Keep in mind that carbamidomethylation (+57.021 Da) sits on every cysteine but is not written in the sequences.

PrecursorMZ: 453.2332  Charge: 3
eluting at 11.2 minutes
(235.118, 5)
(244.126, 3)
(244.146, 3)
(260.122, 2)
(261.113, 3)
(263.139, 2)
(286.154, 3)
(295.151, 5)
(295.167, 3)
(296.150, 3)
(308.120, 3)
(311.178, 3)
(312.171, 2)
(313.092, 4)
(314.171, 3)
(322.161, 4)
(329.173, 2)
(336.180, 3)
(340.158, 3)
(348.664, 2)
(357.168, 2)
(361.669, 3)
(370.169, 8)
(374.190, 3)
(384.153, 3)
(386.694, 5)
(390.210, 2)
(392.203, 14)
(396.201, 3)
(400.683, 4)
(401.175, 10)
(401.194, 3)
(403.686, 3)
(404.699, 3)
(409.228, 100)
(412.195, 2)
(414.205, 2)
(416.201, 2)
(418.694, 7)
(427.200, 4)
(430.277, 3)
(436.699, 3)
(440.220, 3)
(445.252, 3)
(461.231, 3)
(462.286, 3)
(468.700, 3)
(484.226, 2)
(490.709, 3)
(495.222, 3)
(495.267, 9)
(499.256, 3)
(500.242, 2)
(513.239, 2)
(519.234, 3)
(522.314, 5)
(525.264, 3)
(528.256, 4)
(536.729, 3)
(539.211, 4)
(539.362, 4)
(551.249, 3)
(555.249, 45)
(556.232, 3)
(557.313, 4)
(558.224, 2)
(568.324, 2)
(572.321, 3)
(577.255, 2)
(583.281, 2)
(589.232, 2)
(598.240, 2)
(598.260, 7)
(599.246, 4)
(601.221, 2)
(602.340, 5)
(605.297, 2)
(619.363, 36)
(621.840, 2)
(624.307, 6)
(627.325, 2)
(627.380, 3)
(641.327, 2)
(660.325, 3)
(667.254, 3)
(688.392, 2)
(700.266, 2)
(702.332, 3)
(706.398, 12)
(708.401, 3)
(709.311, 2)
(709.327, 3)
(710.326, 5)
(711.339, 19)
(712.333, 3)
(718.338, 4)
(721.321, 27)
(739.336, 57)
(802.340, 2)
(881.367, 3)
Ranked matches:
1. DERPGPSPLPHR, probability 99%
Mods: none; Chemical formula: C58H92N20O18; Theoretical neutral mass: 1356.6898 Da; Precursor mass error: -8.9 ppm; Cleavages seen: 9 of 11; Protein match: U1 small nuclear ribonucleoprotein 70 kDa (Snrnp70, Q62376); Position in protein: 220-231; Protein's organism: Mus musculus; Measured neutral mass: 1356.678 Da; Specificity: one end was not made by the enzyme
What each peak is: [(312.17, "y2"), (409.23, "y3"), (522.31, "y4"), (619.36, "y5"), (706.40, "y6"), (557.31, "y10++"), (621.84, "y11++"), (401.18, "b3"), (555.25, "b5"), (739.34, "b7"), (370.17, "b7++"), (418.69, "b8++"), (295.15, "y2-NH3"), (392.20, "y3-NH3"), (602.34, "y5-NH3"), (688.39, "y6-H2O"), (384.15, "b3-NH3"), (721.32, "b7-H2O"), (583.28, "b11-H2O++"), (711.34, "a7"), (235.12, "PH internal"), (311.18, "RPG internal"), (440.22, "ERPG internal"), (445.25, "PLPH internal")]

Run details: Source organism: Mus musculus. Conditions of this sample: material: spleen macrophages; health: beta-thalassemia; genotype: Hbbth3/+ (heterozygous beta1/beta2 globin deletion). Proteins were proteolysed with trypsin. The mass spectrometer was timsTOF Pro 2.